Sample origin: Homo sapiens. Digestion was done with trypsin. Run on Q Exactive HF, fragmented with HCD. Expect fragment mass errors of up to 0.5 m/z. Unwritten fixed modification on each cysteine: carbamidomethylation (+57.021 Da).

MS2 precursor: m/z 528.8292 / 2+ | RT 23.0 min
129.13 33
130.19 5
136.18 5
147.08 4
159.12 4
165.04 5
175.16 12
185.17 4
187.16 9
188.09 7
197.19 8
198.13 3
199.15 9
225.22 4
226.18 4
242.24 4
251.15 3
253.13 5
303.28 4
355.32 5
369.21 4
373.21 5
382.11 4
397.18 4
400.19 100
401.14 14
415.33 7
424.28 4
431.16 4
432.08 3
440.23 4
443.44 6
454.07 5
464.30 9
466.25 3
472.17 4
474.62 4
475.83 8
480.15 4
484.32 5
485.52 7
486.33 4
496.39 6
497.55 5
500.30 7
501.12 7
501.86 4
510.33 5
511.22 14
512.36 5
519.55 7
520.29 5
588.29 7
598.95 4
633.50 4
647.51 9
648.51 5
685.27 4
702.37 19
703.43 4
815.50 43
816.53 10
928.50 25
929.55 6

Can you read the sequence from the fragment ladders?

Precursor (2+) at m/z 528.8292: neutral mass 1055.644 Da.

y ladder, starting at 19.018 for water plus a proton, read from the C-terminus:
y1 175.16: +156.14 = R
y3 373.21: +198.05 = a gap consistent with P + T, or V + V
y5 588.29: +215.08 = a gap consistent with K/Q + S, or N + T
y6 702.37: +114.08 = N
y7 815.50: +113.13 = L/I
y8 928.50: +113.00 = L/I
Last y ion to MH+: 128.15 = K/Q

b ions in order from the N-terminus, measured from a proton (1.007):
b2 242.24: +241.23 = a gap consistent with K/Q + L/I
b3 355.32: +113.08 = L/I

That gives (K/Q)LLN[215.08 Da][198.05 Da]R; these steps do not settle the rest. Mass does not tell L from I, so L stands for either.

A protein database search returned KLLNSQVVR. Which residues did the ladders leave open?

215.08 Da is SQ, whose residues add up to 215.091.
198.05 Da is VV, whose residues add up to 198.137.
The whole peptide comes to 1055.645 Da, against 1055.644 measured.

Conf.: 99%
Identified fragments:
175.16 → y1
225.22 → b2-NH3
242.24 → b2
251.15 → y4²⁺
355.32 → b3
373.21 → y3
484.32 → y4-NH3
588.29 → y5
702.37 → y6
703.43 → y6+i
815.50 → y7
816.53 → y7+i
928.50 → y8
929.55 → y8+i